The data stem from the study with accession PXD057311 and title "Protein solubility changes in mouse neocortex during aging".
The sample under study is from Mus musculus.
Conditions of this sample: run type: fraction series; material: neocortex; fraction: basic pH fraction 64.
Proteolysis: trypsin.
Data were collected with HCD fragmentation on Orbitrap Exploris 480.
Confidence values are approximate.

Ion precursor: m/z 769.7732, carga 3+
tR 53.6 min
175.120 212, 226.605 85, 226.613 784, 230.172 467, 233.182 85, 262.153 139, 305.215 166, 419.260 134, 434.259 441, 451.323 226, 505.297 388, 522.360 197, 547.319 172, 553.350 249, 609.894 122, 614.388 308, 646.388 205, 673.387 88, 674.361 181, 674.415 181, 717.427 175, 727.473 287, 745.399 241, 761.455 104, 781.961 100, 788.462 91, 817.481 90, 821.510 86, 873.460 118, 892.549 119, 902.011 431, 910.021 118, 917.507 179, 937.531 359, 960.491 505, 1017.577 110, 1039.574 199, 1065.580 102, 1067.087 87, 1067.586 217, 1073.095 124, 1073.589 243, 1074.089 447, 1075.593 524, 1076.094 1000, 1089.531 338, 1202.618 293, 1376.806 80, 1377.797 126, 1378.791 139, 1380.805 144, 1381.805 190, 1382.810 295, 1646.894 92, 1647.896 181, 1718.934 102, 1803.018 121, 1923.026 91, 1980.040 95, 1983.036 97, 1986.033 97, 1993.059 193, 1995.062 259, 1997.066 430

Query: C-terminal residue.
Arginine [R].

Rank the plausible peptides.
1) [TMTpro]-EAPAK[TMTpro]LESQAGQQVSR (99%)

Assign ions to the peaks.
175.120	y1
262.153	y2
674.361	y6
745.399	y7
873.460	y8
960.491	y9
1089.531	y10
1202.618	y11
1803.018	y14
902.011	y14++
937.531	y15++
434.259	b1
505.297	b2
673.387	b4
553.350	b5++
609.894	b6++
674.415	b7++
781.961	b9++
817.481	b10++
910.021	b12++
305.215	whole tag
Another precursor seems to contribute: [TMTpro]-NQVAAEVAK[TMTpro] (2+), giving y1 451.323, y2 522.360, b2 547.319, b3 646.388, b4 717.427, b5 788.462, y5 821.510, y6 892.549, b6 917.507